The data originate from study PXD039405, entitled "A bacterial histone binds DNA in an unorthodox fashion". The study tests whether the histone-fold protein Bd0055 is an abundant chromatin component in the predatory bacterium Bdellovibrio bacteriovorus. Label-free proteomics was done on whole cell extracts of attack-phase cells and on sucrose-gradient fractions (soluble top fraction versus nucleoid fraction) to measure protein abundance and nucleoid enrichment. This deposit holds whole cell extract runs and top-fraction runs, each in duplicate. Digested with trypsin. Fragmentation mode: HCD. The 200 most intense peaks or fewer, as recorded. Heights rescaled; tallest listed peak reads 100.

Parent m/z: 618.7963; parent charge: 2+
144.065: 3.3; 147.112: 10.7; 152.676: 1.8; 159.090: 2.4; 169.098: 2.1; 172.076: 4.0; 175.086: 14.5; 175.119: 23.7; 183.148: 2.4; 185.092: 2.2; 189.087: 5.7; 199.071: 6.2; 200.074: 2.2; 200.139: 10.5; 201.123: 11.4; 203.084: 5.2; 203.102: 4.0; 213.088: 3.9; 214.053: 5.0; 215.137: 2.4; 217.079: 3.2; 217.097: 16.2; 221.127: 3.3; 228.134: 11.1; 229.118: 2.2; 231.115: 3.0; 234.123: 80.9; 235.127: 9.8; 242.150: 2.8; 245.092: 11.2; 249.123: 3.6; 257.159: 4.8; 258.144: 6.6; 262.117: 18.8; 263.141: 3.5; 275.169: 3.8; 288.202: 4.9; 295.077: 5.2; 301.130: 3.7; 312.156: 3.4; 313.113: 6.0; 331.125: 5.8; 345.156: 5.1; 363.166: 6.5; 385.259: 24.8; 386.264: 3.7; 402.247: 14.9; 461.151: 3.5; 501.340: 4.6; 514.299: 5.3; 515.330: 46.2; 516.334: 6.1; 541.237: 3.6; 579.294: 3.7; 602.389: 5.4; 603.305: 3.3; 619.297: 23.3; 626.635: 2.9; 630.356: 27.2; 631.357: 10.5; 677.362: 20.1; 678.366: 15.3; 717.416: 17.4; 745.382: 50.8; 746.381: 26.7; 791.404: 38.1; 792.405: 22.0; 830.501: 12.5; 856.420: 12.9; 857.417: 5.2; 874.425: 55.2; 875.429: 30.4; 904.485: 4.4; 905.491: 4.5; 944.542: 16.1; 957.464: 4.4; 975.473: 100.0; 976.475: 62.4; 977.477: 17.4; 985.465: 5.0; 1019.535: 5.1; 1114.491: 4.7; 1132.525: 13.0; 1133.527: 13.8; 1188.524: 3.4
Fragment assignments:
y8 975.473
a2 234.123
y8 iso1 976.475
y7 874.425
y6 745.382
y4 515.330
y7 iso1 875.429
y5 630.356
y6 iso1 746.381
y1 175.119
b2 262.117
y8 iso2 977.477
y3 402.247
y7-H2O 856.420
internal-DI-CO 201.123
b2-NH3 245.092
internal-IN 228.134
internal-IN-CO 200.139
y5 iso1 631.357
a2 iso1 235.127
b3 363.166
y4 iso1 516.334
y7-H2O iso1 857.417
b3-H2O 345.156
y2 288.202
y8-H2O 957.464
internal-FT 249.123
internal-TEDD 461.151
internal-FT-CO 221.127
internal-DI 229.118
Rank 1: NFTEDDINLR 99%
Error: -0.1 ppm | Cleavages seen: 8 of 9 | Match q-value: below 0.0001 | Protein: Zinc protease (B9G79_00390, A0A1Z3N3S6) | Location: 516-525 | Organism: Bdellovibrio bacteriovorus | Neutral mass: 1235.578 Da | Order not shown by the fragments: N1-F2
Probably co-isolated: DTNLNYEPLR, 2+, precursor 617.81. Ions: b3 331.125, y4 514.299, y5 677.362, y6 791.404, y7 904.485